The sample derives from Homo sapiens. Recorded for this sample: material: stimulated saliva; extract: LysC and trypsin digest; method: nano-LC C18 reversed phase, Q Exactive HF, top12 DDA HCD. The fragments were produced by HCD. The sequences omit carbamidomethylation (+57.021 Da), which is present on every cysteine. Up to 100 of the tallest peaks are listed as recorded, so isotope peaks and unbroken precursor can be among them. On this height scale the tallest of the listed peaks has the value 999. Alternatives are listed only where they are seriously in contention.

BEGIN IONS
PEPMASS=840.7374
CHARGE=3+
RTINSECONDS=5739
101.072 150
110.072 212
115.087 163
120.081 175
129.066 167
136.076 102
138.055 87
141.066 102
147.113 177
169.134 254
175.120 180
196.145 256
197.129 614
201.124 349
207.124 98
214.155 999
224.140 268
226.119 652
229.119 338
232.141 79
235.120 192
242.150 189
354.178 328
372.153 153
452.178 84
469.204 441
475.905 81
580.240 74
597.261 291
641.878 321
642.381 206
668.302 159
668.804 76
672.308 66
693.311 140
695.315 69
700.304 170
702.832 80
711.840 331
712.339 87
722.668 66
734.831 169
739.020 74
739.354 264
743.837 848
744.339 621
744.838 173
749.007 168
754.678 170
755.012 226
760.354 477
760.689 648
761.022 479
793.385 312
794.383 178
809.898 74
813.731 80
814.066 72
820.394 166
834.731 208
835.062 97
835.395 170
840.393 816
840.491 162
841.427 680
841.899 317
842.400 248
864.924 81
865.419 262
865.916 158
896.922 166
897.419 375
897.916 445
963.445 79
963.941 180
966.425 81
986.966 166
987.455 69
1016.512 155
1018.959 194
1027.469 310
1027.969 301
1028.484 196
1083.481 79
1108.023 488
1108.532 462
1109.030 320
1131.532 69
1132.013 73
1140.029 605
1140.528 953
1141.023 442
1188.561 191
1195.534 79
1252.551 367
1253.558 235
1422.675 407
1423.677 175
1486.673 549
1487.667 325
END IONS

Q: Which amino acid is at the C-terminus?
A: Arginine (R).

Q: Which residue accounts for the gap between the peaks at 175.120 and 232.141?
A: Taking the difference yields 57.021, in agreement with glycine (G), residue mass 57.021.

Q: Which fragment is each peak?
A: 175.12 -> y1, 232.14 -> y2, 693.31 -> y6, 966.43 -> y8, 1195.53 -> y10, 1252.55 -> y11, 695.32 -> y12^2, 1486.67 -> y13, 743.84 -> y13^2, 793.39 -> y14^2, 963.45 -> y17^2, 1027.47 -> y18^2, 1140.03 -> y20^2, 760.35 -> y20^3, 242.15 -> b2, 1188.56 -> y11-CH4SO, 1422.68 -> y13-CH4SO, 711.84 -> y13-CH4SO^2, 734.83 -> y13-H2O^2, 896.92 -> y16-H2O^2, 897.42 -> y16-NH3^2, 1018.96 -> y18-NH3^2, 1108.02 -> y20-CH4SO^2, 1131.53 -> y20-NH3^2, 224.14 -> b2-H2O, 820.39 -> b7-H2O, 1016.51 -> b9-H2O, 101.07 -> a1, 214.16 -> a2, 834.73 -> parent-H2O^3, 354.18 -> int. PQQ, 372.15 -> int. QQD, 469.20 -> int. PQQD, 597.26 -> int. PQQDQ, 110.07 -> H immonium, 712.34 -> y13-CH4SO^2+i, 744.34 -> y13^2+i, 744.84 -> y13^2+2i, 760.69 -> y20^3+i, 761.02 -> y20^3+2i, 835.06 -> parent-H2O^3+i, 835.40 -> parent-H2O^3+2i, 897.92 -> y16-NH3^2+i, 963.94 -> y17^2+i, 1027.97 -> y18^2+i, 1108.53 -> y20-CH4SO^2+i, 1109.03 -> y20-CH4SO^2+2i, 1140.53 -> y20^2+i, 1141.02 -> y20^2+2i, 1253.56 -> y11+i, 1423.68 -> y13-CH4SO+i, 1487.67 -> y13+i

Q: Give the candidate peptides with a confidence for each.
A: QLPQQDQPVPHGTQCLAM[Oxidation]GWGR (prob. 0.99)